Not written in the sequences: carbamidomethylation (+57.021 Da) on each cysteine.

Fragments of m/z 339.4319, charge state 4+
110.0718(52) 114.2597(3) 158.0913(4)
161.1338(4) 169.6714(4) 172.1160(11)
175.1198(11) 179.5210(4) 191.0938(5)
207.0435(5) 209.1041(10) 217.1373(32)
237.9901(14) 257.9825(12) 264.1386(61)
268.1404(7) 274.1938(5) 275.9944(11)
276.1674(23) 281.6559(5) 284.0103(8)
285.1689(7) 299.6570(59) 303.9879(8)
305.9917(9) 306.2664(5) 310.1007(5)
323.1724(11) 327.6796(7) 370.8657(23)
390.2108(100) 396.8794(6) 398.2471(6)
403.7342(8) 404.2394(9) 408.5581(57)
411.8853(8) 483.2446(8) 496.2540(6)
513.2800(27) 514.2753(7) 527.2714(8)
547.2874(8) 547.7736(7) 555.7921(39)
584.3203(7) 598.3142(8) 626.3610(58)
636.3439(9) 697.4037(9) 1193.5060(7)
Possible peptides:
  MLQRIDAHNTR, probability 0.99
Modified residues: none
Formula: C55H95N21O17S
Precursor mass error: +3.6 ppm
Intensity explained: 64%
From protein: Ketohexokinase (KHK, P50053)
Species: Homo sapiens
Order taken from the database: Q3-D6
Fragment matches: [(110.0718, "imm. H"), (158.0913, "y1-NH3"), (175.1198, "y1"), (209.1041, "internal-AH"), (217.1373, "a2"), (264.1386, "y4++"), (276.1674, "y2"), (285.1689, "internal-QR"), (299.6570, "y5++"), (370.8657, "y9+++"), (390.2108, "y3"), (408.5581, "y10+++"), (513.2800, "internal-QRID"), (527.2714, "y4"), (547.2874, "y9-NH3++"), (555.7921, "y9++"), (598.3142, "y5")]

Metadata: Sampled organism(s): Homo sapiens. enzyme=trypsin. Which fragmentation method? HCD.